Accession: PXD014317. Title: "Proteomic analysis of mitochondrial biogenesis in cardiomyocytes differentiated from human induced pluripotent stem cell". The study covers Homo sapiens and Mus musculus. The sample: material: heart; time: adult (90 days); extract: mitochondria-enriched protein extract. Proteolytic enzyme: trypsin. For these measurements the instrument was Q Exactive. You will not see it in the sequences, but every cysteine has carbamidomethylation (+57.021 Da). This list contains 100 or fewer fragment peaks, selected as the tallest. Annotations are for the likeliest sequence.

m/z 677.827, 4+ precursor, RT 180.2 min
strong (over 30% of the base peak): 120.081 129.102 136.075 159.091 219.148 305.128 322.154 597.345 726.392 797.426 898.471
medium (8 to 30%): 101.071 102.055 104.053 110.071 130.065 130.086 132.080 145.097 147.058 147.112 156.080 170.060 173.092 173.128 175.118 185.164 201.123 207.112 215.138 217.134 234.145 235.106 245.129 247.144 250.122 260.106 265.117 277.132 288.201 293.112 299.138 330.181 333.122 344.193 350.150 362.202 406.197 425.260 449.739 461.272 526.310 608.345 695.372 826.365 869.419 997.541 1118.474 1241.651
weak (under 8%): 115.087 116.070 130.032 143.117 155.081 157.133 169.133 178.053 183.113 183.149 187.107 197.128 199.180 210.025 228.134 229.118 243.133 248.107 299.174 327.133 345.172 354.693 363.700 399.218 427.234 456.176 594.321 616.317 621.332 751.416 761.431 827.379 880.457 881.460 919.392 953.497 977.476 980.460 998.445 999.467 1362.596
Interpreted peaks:
y1: 175.118
y2: 288.201
y3: 425.260
y4: 526.310
y5: 597.345
y5(2+): 299.174
y6: 726.392
y6(2+): 363.700
y7: 797.426
y7(2+): 399.218
y8: 898.471
y8(2+): 449.739
y9: 997.541
y11: 1241.651
y11(2+): 621.332
y17(2+): 977.476
b2: 350.150
y6-18(2+): 354.693
y8-18: 880.457
a2: 322.154
internal-TA-28: 145.097
internal-TA-18: 155.081
internal-TA: 173.092
internal-VT-28: 173.128
internal-VT-18: 183.113
internal-VT: 201.123
internal-EL-28: 215.138
internal-FV-28: 219.148
internal-EL: 243.133
internal-LM: 245.129
internal-FV: 247.144
internal-YE-28: 265.117
internal-YE: 293.112
internal-YY-28: 299.138
internal-YY: 327.133
internal-PFV: 344.193
internal-YEL: 406.197
internal-YYE: 456.176
E immonium: 102.055
M immonium: 104.053
H immonium: 110.071
F immonium: 120.081
Y immonium: 136.075
W immonium: 159.091
y8-18 M+1: 881.460
Best hit: WYYELMVDHTEPFVTAEATHLR (almost certain, 99%)
Elemental formula: C125H178N30O36S
Explained intensity: 63%
Cleavages seen: 12 of 21
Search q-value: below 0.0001
Residues whose order the peaks leave open: W1-Y2, Y3-L5, M6-E11, P12-F13